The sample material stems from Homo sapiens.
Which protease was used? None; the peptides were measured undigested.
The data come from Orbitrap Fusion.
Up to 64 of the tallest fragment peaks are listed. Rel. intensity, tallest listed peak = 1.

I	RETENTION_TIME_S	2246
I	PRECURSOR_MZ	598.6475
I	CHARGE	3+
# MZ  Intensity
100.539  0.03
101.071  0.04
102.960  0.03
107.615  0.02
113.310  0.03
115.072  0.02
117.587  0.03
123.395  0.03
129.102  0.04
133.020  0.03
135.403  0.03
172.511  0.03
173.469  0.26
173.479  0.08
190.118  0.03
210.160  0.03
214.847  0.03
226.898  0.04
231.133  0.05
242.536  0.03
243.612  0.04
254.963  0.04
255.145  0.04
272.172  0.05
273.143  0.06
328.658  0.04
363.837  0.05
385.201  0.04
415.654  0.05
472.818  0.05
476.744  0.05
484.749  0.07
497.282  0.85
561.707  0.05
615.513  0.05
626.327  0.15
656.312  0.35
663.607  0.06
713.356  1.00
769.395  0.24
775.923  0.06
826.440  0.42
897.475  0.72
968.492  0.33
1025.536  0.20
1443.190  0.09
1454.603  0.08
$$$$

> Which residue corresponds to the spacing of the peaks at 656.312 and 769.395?
Gap of 113.083 observed, consistent with residue mass 113.084 for leucine or isoleucine (L/I).

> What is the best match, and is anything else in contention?
DQRQQLQALSEPQPR
Confidence: confident

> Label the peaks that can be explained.
101.071 imm. Q, 255.145 y2-NH3, 272.172 y2, 328.658 b5(2+), 385.201 b6(2+), 484.749 b8(2+), 497.282 y4, 626.327 y5, 656.312 b5, 713.356 y6, 769.395 b6, 775.923 y13(2+), 826.440 y7, 897.475 y8, 968.492 b8, 1025.536 y9

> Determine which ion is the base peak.
The identity of the m/z 713.356 peak is y6: the last 6 residues (SEPQPR), charge 1+.

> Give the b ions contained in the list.
b5, b6 and b8.

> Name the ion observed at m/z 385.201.
The ion at m/z 385.201 is b6(2+), corresponding to the first 6 residues (DQRQQL), charge 2+.

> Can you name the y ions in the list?
y2, y4, y5, y6, y7, y8, y9 and y13.